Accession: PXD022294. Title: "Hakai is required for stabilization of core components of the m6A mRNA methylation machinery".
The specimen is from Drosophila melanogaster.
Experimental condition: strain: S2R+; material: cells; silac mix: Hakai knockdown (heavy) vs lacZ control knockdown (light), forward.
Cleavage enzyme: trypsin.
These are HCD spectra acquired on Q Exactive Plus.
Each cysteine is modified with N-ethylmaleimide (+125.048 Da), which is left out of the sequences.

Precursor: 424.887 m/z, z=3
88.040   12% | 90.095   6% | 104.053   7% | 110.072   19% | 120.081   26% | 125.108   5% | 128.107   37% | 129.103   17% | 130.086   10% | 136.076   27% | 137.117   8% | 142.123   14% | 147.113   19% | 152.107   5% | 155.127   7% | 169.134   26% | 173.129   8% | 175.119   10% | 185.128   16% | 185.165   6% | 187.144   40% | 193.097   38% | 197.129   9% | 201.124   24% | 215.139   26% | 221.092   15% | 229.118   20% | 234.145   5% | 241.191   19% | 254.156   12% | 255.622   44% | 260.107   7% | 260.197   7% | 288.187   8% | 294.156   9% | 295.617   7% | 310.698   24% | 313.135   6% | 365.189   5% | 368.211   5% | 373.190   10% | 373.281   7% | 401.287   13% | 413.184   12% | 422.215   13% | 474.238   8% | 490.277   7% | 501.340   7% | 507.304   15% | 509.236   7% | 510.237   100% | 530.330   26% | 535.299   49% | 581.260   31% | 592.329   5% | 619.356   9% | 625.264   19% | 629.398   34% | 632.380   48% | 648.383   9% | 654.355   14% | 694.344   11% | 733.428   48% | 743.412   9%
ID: GVHAGLLDPCR(+10.01)
Reliability: very high
Monoisotopic mass: 1271.6320 Da; Source protein: dihydropyrimidinase (CRMP, Q8IPQ2); Residues: 378-388; Taxon: Drosophila melanogaster; Measured neutral mass: 1271.639 Da; Residues whose order the peaks leave open: G1-H3, A4-G5
Identified fragments: {"imm(D)": 88.040, "imm(H)": 110.072, "a2": 129.103, "y1": 185.128, "y3++": 255.622, "b3": 294.156, "y4++": 313.135, "y2": 413.184, "b5": 422.215, "a6": 507.304, "y3": 510.237, "b6": 535.299, "y4": 625.264, "b7": 648.383}